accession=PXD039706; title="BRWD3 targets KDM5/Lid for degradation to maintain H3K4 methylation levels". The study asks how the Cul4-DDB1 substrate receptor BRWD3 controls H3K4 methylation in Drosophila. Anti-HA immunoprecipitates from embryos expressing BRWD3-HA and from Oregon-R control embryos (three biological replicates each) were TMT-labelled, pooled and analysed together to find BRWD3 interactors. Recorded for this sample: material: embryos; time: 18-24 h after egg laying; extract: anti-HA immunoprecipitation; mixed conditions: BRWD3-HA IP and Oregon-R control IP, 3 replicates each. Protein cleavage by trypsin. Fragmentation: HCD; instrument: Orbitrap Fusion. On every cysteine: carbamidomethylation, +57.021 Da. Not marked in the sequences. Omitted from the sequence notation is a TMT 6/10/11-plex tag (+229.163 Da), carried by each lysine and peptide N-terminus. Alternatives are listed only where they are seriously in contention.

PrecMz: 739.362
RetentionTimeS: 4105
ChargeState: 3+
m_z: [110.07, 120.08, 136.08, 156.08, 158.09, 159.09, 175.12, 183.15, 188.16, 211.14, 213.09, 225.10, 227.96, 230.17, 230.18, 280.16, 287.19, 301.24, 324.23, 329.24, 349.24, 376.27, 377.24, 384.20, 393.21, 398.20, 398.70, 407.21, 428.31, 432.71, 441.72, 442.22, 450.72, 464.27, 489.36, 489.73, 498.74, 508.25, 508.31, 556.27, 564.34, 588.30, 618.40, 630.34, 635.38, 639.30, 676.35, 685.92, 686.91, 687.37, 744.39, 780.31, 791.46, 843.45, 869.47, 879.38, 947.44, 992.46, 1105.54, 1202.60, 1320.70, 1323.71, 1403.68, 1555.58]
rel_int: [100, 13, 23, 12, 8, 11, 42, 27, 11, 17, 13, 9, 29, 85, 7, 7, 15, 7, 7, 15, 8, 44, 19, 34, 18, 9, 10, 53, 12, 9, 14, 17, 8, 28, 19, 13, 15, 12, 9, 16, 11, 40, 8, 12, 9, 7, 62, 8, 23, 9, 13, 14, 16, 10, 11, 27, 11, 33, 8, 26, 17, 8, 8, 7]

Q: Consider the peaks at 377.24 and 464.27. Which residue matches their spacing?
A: That is a gap of 87.03, so it matches serine (S) (residue mass 87.03).

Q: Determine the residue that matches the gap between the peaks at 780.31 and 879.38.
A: The two peaks differ by 99.07; this matches valine (V), residue mass 99.07.

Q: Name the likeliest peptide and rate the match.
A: FSPN(+0.98)HSNPIIVSCGWDR
ID confidence: confident, 98%

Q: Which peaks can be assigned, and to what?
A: 110.07 = H immonium, 120.08 = F immonium, 158.09 = y1-17, 159.09 = W immonium, 175.12 = y1, 183.15 = internal-PI-28, 211.14 = internal-PI, 213.09 = internal-PN(+0.98), 225.10 = internal-HS, 230.17 = tag ion, 324.23 = internal-PII, 349.24 = a1, 377.24 = b1, 398.20 = b5-18^2, 398.70 = b5-18^2+i, 407.21 = b5^2, 441.72 = b6-18^2, 450.72 = b6^2, 464.27 = b2, 498.74 = b7-18^2, 556.27 = b8^2, 676.35 = b4, 780.31 = y6, 879.38 = y7, 992.46 = y8, 1105.54 = y9, 1202.60 = y10, 1403.68 = y12

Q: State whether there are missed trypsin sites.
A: Zero.